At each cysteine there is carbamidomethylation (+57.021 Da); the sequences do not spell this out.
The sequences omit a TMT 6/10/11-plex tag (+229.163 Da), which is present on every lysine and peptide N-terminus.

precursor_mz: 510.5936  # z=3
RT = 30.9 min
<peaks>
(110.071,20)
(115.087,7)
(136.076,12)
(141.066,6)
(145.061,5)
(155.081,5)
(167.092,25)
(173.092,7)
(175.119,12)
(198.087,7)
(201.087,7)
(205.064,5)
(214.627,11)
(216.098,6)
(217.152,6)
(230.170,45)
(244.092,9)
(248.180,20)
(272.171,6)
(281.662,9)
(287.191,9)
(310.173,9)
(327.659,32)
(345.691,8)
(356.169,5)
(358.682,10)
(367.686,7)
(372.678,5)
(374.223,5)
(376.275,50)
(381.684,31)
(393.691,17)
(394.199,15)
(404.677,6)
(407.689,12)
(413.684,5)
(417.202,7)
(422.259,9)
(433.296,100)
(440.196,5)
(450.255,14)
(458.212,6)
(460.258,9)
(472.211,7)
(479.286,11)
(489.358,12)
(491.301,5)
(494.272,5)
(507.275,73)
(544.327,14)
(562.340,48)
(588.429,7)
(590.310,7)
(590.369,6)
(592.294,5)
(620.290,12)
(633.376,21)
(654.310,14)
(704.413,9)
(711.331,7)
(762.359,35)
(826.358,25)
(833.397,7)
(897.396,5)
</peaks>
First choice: GYGM[Oxidation]GDAAEGK, 99%
Mods: oxidation on M4
Calculated mass: 1528.7597 Da
Intensity explained: 58%
Bond coverage: 10 of 10
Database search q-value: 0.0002
Observed mass: 1528.759 Da
Labelled peaks: 136.076 -> imm Y; 173.092 -> internal AE-CO; 201.087 -> internal AE; 205.064 -> internal GM[Oxidation]; 217.152 -> y2++; 230.170 -> whole tag; 244.092 -> internal GDA; 287.191 -> b1; 376.275 -> y1; 422.259 -> a2; 433.296 -> y2; 450.255 -> b2; 479.286 -> a3; 507.275 -> b3; 544.327 -> y3-H2O; 562.340 -> y3; 590.310 -> b4-CH4SO; 633.376 -> y4; 654.310 -> b4; 704.413 -> y5; 711.331 -> b5; 762.359 -> b6-CH4SO; 826.358 -> b6; 833.397 -> b7-CH4SO; 897.396 -> b7

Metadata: Digestion protease: trypsin.